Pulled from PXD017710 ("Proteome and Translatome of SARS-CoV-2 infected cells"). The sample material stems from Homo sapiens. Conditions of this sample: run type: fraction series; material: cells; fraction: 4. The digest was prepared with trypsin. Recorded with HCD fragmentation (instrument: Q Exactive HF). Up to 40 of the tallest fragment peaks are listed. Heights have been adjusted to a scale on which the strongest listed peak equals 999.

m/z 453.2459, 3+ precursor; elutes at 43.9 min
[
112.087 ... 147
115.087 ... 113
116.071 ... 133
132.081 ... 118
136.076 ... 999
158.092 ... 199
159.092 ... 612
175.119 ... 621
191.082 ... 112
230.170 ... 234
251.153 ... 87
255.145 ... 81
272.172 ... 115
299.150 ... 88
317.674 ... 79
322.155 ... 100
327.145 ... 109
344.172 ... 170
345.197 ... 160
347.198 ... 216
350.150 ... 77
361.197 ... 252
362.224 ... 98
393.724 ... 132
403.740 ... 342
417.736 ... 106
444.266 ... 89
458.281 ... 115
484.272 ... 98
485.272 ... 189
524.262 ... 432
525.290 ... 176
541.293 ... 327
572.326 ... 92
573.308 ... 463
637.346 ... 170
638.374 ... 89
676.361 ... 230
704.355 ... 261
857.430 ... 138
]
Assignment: (+229.16)-DRGYIYWR
Assignment confidence: 99%
Mods: a TMT 6/10/11-plex tag on the N-terminus
Molecular formula: C61[13C]4H93N16[15N]O15
Matched intensity: 62%
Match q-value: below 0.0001
Measured neutral mass: 1356.716 Da
Order not shown by the fragments: G3-Y4
Labelled peaks:
[
112.087 ... 147 = Imm-R-NH3
115.087 ... 113 = ?
116.071 ... 133 = ?
132.081 ... 118 = ?
136.076 ... 999 = Imm-Y
158.092 ... 199 = y1-NH3
159.092 ... 612 = Imm-W
175.119 ... 621 = y1
191.082 ... 112 = ?
230.170 ... 234 = whole tag
251.153 ... 87 = b2++
255.145 ... 81 = ?
272.172 ... 115 = ?
299.150 ... 88 = ?
317.674 ... 79 = ?
322.155 ... 100 = internal YW-CO
327.145 ... 109 = ?
344.172 ... 170 = y2-NH3
345.197 ... 160 = b1
347.198 ... 216 = ?
350.150 ... 77 = internal YW
361.197 ... 252 = y2
362.224 ... 98 = ?
393.724 ... 132 = ?
403.740 ... 342 = ?
417.736 ... 106 = b5++
444.266 ... 89 = ?
458.281 ... 115 = ?
484.272 ... 98 = b2-NH3
485.272 ... 189 = ?
524.262 ... 432 = y3
525.290 ... 176 = ?
541.293 ... 327 = b3-NH3
572.326 ... 92 = ?
573.308 ... 463 = ?
637.346 ... 170 = y4
638.374 ... 89 = ?
676.361 ... 230 = ?
704.355 ... 261 = b4-NH3
857.430 ... 138 = y6
]